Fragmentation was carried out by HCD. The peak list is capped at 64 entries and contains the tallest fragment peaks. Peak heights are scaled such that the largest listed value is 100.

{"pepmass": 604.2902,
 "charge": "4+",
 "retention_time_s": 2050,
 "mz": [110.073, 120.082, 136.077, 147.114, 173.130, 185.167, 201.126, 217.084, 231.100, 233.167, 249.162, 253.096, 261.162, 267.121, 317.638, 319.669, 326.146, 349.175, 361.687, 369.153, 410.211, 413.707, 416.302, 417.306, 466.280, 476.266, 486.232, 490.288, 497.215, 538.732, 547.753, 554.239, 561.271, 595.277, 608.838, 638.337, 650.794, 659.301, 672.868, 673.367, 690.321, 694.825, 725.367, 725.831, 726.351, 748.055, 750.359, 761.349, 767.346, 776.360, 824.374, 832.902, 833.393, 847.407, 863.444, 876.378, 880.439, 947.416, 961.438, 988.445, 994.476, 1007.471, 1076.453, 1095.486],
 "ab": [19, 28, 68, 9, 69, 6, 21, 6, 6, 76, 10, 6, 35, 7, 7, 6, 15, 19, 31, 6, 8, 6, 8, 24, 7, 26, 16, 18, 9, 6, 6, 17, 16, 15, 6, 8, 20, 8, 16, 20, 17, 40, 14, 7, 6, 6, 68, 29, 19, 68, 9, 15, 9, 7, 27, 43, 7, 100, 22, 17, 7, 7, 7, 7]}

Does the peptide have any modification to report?
Negative.

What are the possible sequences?
SGSHQGPVIYAQLDHSGGHHSDK
Probability: 0.99

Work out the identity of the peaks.
imm. H (110.07), imm. Y (136.08), y1 (147.11), int. DH (253.10), b7-NH3++ (317.64), b7++ (326.15), y3 (349.18), b4 (369.15), y4 (486.23), b5 (497.22), y10++ (538.73), b6 (554.24), y11++ (595.28), y12-NH3++ (650.79), y12++ (659.30), y13++ (694.83), b8 (750.36), y14-H2O++ (767.35), y14++ (776.36), y8 (824.37), y15++ (832.90), b9 (863.44), y9 (961.44), y10 (1076.45)

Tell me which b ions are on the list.
b4, b5, b6, b7, b8 and b9.

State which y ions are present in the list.
y1, y3, y4, y8, y9, y10, y11, y12, y13, y14 and y15.

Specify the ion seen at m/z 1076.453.
The signal at m/z 1076.453 is annotated y10: the last 10 residues (DHSGGHHSDK), charge 1+.